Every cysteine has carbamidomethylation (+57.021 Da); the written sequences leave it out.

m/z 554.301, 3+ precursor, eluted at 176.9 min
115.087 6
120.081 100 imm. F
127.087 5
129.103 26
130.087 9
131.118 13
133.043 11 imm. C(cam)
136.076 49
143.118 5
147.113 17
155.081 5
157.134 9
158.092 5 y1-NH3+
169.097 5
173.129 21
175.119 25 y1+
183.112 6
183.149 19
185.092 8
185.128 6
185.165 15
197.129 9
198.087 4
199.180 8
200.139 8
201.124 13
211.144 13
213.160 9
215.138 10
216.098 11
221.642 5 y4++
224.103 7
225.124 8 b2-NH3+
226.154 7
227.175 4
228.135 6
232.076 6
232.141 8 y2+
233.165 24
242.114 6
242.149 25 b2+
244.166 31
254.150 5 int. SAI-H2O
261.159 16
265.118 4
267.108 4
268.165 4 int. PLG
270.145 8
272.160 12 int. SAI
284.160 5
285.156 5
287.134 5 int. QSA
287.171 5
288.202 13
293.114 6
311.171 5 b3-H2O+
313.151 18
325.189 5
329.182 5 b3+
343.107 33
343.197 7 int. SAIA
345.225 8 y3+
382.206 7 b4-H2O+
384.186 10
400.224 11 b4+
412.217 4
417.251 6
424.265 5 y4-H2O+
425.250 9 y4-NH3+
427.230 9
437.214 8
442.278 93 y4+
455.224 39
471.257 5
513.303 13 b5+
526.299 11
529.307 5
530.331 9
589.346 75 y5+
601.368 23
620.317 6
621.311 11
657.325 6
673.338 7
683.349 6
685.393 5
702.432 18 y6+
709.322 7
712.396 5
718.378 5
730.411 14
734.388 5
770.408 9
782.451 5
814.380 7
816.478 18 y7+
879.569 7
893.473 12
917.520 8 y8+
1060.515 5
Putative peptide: IQSAIACTNIFPLGR
How sure: very high
Close rivals: none found
Modified residues: only the fixed ones | Chemical formula: C73H121N21O21S | Share of listed intensity explained: 39% | Bond coverage: 12 of 14 | From protein: Bromodomain adjacent to zinc finger domain protein 1A (BAZ1A, Q9NRL2) | Precursor neutral mass: 1659.881 Da | Order not fixed by the main ion series: I1-Q2, A6-C7

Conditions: The specimen is from Homo sapiens. Sample details: material: cell line; strain: JHOS4. The peptides result from digestion with trypsin. Fragmentation method: HCD.